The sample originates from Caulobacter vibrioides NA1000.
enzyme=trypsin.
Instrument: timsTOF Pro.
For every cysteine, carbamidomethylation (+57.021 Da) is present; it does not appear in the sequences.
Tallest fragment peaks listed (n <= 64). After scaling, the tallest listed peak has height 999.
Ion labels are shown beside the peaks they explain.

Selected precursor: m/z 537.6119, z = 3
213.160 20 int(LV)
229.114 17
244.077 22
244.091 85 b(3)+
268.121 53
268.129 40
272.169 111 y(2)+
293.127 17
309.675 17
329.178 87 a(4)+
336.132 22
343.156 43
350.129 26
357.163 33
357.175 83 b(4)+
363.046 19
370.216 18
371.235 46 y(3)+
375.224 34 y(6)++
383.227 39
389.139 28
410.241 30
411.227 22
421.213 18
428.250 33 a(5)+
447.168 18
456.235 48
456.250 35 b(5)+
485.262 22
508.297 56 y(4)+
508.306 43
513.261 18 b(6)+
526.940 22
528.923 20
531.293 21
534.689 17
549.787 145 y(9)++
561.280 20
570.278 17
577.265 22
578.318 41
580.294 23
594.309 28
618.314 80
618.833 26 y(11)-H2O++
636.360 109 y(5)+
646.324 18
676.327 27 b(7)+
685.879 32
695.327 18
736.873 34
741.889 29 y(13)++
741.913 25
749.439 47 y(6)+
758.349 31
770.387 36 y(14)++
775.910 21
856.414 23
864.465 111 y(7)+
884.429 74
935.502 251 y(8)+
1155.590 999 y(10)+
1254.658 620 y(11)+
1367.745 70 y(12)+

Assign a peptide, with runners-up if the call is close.
- AGDLVGYADLQHVPR | 99%

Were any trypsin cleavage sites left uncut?
No missed sites.

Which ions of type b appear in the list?
b3, b4, b5, b6 and b7.

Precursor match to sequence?
With a calculated m/z of 537.6144, the error comes to -4.6 ppm.